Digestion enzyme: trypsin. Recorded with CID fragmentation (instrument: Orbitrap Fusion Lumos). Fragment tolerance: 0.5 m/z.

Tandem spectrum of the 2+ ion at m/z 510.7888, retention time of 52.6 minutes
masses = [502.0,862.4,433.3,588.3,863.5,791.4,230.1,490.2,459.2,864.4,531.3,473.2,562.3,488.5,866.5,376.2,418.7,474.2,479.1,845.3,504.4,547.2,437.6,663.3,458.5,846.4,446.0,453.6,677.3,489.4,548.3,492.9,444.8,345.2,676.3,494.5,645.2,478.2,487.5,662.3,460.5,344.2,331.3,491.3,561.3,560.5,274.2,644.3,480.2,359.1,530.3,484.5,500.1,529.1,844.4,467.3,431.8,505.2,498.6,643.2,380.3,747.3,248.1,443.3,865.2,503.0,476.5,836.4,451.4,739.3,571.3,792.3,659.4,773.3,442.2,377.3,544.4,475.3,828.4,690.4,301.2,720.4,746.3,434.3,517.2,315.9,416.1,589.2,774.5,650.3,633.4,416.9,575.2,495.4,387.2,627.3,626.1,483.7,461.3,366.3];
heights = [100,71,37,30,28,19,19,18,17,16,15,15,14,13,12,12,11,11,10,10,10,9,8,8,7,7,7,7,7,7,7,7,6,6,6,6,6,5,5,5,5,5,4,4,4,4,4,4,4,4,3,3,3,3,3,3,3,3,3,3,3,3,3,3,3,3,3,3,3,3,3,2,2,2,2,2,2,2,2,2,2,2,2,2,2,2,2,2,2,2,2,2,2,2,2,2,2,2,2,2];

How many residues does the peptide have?
7 residues.

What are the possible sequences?
[+229.1629]-M[+15.9949]LGEAVR (85%) or [+229.1629]-M[+15.9949]LAEVGR (10%)

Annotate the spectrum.
274.2: y2
345.2: y3
490.2: b2
491.3: b2 M+1
502.0: p-H2O++
531.3: y5
547.2: b3
644.3: y6
676.3: b4
747.3: b5
828.4: b6-H2O

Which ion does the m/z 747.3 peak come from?
Peak m/z 747.3 -> b5: the first 5 residues (MLGEA), charge 1+.